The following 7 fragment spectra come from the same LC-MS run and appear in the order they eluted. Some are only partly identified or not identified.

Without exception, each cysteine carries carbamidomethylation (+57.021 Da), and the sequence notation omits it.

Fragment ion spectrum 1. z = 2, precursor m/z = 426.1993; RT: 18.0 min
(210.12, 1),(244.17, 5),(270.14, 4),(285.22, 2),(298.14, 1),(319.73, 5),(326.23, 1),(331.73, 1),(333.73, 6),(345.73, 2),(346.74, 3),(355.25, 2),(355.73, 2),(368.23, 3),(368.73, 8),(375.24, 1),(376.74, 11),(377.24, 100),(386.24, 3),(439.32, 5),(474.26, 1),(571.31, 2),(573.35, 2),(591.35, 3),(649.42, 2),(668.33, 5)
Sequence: LS[Phospho]PTEPK (very likely)
From protein: Secretory carrier-associated membrane protein 3 (SCAMP3, O14828)
Interpreted peaks:
244.17,y2
474.26,y4
571.31,y5

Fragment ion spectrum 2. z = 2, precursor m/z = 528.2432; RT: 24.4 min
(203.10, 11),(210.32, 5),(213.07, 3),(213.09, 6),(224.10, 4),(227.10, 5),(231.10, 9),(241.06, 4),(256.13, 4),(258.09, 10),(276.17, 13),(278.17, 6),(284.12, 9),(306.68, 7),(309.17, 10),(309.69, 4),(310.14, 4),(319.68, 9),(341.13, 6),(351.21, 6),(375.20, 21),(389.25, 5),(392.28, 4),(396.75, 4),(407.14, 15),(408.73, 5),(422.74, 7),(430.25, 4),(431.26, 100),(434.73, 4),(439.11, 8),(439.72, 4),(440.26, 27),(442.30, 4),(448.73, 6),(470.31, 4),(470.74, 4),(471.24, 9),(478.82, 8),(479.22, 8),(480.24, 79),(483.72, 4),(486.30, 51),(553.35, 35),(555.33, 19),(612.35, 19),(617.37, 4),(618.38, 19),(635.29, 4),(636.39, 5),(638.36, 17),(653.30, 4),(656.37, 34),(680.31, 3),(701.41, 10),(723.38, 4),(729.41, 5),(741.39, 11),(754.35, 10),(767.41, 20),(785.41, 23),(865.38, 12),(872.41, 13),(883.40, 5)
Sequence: ATETS[Phospho]PLTR (near certain)
From protein: Kinesin-like protein KIF21B (KIF21B, O75037)
Interpreted peaks:
276.17,y2
389.25,y3
486.30,y4
653.30,y5
754.35,y6
883.40,y7
555.33,y5-H3PO4
635.29,y5-H2O
278.17,y5-H3PO4++
656.37,y6-H3PO4
785.41,y7-H3PO4
865.38,y7-H2O
483.72,y8-H2O++
284.12,b3-H2O

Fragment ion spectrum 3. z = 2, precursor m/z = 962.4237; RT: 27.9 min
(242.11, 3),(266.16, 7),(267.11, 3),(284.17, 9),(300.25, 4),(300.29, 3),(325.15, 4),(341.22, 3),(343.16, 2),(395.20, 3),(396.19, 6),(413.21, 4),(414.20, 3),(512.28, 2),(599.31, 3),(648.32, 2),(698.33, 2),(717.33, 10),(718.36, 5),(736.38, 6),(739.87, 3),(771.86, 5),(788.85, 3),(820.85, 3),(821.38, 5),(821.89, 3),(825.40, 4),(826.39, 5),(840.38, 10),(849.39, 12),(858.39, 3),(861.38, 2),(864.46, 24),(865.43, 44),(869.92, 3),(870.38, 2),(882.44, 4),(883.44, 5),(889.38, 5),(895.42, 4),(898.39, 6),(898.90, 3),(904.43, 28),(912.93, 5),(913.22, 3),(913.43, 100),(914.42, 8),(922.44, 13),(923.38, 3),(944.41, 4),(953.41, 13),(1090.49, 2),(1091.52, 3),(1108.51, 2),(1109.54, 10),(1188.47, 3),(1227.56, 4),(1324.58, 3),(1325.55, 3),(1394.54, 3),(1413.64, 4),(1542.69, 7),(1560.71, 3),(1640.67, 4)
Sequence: SPYGSRS[Phospho]PFEHSVEHK (very likely)
From protein: Chromodomain-helicase-DNA-binding protein 1 (CHD1, O14646)
Interpreted peaks:
284.17,y2
413.21,y3
512.28,y4
599.31,y5
736.38,y6
865.43,y7
1109.54,y9
788.85,y13++
870.38,y14++
648.32,b6
1188.47,b10
1325.55,b11
1640.67,b14
820.85,b14++
889.38,b15++
266.16,y2-H2O
395.20,y3-H2O
396.19,y3-NH3
718.36,y6-H2O
1091.52,y9-H2O
739.87,y13-H3PO4++
821.38,y14-H3PO4++
861.38,y14-H2O++
869.92,y15-H3PO4++
717.33,b7-H3PO4
1090.49,b10-H3PO4
1227.56,b11-H3PO4
1394.54,b12-H2O
1413.64,b13-H3PO4
1542.69,b14-H3PO4
771.86,b14-H3PO4++
840.38,b15-H3PO4++
913.43,parent-H3PO4++
953.41,parent-H2O++
267.11,internal-EH

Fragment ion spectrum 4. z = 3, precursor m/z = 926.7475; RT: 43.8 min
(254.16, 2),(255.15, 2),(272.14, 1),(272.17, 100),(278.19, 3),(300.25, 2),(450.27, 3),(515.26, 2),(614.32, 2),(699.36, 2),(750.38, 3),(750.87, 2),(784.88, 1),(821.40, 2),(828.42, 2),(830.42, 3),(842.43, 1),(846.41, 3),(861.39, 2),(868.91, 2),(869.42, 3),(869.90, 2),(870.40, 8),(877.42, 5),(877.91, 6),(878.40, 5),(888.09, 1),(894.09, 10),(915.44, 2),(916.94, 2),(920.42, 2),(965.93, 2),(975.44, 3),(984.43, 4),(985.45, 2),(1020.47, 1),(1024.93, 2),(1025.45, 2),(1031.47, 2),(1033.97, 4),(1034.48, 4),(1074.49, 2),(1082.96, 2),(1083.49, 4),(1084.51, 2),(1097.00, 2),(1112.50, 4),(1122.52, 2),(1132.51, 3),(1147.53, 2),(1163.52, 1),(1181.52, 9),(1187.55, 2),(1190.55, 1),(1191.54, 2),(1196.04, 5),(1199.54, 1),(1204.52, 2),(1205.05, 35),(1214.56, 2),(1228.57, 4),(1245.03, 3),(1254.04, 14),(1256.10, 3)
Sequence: SESGTDLREHSPSES[Phospho]EKEVVGADPR (long shot); or SESGTDLREHS[Phospho]PSESEKEVVGADPR (long shot); or SESGTDLREHSPS[Phospho]ESEKEVVGADPR (long shot)
From protein: Transcriptional repressor NF-X1 (NFX1, Q12986)
Interpreted peaks for the first candidate:
272.17,y2
515.26,y5
614.32,y6
842.43,y8
846.41,b8
975.44,b9
1112.50,b10
1199.54,b11
1082.96,b19++
1132.51,b20++
1254.04,b23++
254.16,y2-H2O
255.15,y2-NH3
784.88,y15-H3PO4++
1181.52,b11-H2O
984.43,b18-H3PO4++
1033.97,b19-H3PO4++
1083.49,b20-H3PO4++
1147.53,b22-H3PO4++
1205.05,b23-H3PO4++
1245.03,b23-H2O++
1084.51,a10
894.09,parent-H3PO4+++

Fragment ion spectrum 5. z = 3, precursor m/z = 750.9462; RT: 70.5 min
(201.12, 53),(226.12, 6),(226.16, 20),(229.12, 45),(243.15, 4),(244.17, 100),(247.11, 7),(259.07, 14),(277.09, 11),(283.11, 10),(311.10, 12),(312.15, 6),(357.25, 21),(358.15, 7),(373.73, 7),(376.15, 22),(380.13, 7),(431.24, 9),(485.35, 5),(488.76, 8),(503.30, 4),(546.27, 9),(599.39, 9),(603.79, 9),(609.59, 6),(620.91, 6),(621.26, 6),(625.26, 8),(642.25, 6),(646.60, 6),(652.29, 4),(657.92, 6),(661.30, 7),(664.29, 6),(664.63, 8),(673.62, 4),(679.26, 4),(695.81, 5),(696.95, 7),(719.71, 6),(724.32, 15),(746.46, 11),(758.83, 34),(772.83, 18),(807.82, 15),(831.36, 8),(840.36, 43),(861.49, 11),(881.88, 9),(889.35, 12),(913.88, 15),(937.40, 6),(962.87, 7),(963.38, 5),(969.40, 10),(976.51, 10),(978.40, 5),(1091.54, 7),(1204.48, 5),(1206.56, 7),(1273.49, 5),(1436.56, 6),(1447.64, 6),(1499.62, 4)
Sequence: VEM[Oxidation]YS[Phospho]GS[Phospho]DDDDDFNKLPK (near certain)
From protein: Eukaryotic translation initiation factor 5B (EIF5B, O60841)
Interpreted peaks:
244.17,y2
357.25,y3
485.35,y4
599.39,y5
746.46,y6
373.73,y6++
861.49,y7
431.24,y7++
976.51,y8
488.76,y8++
1091.54,y9
546.27,y9++
1206.56,y10
603.79,y10++
661.30,y11++
229.12,b2
376.15,b3
226.16,y2-H2O
695.81,y12-H3PO4++
1447.64,y13-H3PO4
724.32,y13-H3PO4++
807.82,y14-H3PO4++
889.35,y15-H3PO4++
962.87,y16-H3PO4++
312.15,b3-CH4SO
358.15,b3-H2O
201.12,a2
243.15,internal-NK
259.07,internal-EM[Oxidation]-H2O
277.09,internal-EM[Oxidation]
283.11,internal-M[Oxidation]Y-CO
311.10,internal-M[Oxidation]Y
503.30,internal-FNKL

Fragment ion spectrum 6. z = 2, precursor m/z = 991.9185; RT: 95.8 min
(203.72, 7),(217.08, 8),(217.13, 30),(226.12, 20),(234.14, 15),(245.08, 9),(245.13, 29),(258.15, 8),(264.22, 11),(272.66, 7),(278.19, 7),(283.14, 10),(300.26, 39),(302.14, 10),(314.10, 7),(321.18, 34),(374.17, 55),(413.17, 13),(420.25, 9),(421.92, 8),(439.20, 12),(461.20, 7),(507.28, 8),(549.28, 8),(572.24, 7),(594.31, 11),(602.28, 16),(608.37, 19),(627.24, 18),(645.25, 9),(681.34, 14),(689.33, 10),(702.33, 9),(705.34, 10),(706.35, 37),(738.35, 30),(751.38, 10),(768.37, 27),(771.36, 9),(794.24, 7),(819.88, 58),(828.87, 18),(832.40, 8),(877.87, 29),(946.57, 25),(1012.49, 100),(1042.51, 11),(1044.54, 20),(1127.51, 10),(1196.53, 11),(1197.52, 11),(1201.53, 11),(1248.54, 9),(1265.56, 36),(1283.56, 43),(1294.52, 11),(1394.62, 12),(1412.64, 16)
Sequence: LDPFESS[Phospho]DPFSSSSVSSK (very likely)
From protein: Epidermal growth factor receptor substrate 15-like 1 (EPS15L1, Q9UBC2)
Interpreted peaks:
234.14,y2
321.18,y3
420.25,y4
507.28,y5
594.31,y6
681.34,y7
768.37,y8
1012.49,y10
1294.52,y12
877.87,y16++
602.28,b5
1196.53,y12-H3PO4
828.87,y16-H3PO4++
374.17,internal-PFE
461.20,internal-PFES

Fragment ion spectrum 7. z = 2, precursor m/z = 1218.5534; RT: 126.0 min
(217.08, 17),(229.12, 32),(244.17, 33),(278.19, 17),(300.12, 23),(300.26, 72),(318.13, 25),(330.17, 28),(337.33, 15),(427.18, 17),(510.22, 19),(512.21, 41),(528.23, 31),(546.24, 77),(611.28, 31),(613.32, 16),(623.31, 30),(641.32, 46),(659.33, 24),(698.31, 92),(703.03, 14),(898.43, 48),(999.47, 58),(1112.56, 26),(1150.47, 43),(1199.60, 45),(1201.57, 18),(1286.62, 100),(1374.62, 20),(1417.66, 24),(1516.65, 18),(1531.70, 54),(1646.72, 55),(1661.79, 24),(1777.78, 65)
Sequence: DLTDTLMDNMSSLTSLSVST[Phospho]PK (likely); or DLTDTLMDNMSSLTSLSVS[Phospho]TPK (long shot)
From protein: SCY1-like protein 2 (SCYL2, Q6P3W7)
Interpreted peaks for the first candidate:
244.17,y2
512.21,y4
611.28,y5
698.31,y6
898.43,y8
999.47,y9
1112.56,y10
1199.60,y11
1286.62,y12
1417.66,y13
1531.70,y14
1646.72,y15
1777.78,y16
229.12,b2
330.17,b3
546.24,b5
659.33,b6
1150.47,b10
427.18,b4-H2O
528.23,b5-H2O
641.32,b6-H2O
217.08,internal-TD
300.12,internal-TDT-H2O
318.13,internal-TDT

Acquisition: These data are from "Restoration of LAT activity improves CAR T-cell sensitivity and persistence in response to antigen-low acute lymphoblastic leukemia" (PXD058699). The material is from Homo sapiens. Conditions of this sample: strain: Jurkat (CD22BBz CAR clone) co-incubated with NALM6; material: cells; time: 15 min co-incubation; extract: phosphopeptides (TiO2 and Fe-NTA enrichment); fraction: high pH fraction 5. The sample was digested using trypsin. MS instrument: Q Exactive HF-X | fragmentation: HCD.